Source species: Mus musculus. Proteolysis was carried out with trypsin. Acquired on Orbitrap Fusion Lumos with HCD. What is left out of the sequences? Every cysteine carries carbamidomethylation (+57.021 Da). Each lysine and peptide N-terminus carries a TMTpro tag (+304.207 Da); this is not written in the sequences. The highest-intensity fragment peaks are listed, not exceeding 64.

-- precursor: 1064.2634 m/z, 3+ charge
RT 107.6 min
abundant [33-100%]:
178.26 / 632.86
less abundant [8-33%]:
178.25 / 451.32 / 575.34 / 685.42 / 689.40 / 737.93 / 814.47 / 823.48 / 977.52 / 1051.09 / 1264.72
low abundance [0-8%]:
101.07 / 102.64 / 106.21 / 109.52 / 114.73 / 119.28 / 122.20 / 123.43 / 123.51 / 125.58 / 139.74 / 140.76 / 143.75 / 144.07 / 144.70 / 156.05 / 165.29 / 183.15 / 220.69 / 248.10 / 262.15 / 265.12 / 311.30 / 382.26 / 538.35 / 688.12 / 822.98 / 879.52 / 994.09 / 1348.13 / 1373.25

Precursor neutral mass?
A neutral mass of 3189.768 Da follows from (m/z − 1.00728) × 3.

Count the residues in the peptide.
The peptide has 23 residues.

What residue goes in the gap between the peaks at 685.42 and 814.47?
The residue mass of glutamate (E) is 129.04, which matches the gap of 129.05.

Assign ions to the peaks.
101.07 Imm-Q, 451.32 y1, 538.35 y2, 575.34 b8 2+, 632.86 b9 2+, 685.42 y3, 689.40 b10 2+, 737.93 b11 2+, 814.47 y4, 822.98 b13 2+, 823.48 b13 2+ 13C, 879.52 b14 2+, 977.52 y5, 1051.09 b17 2+, 1264.72 b9

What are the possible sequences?
IRPGGVHQDLPLGLLDDIYEFSK
Assignment confidence: confident, 99%

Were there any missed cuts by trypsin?
Missed sites: 0.

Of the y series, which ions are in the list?
y1, y2, y3, y4 and y5.

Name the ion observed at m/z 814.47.
The ion observed at m/z 814.47 is y4. It represents the last 4 residues (EFSK), charge 1+.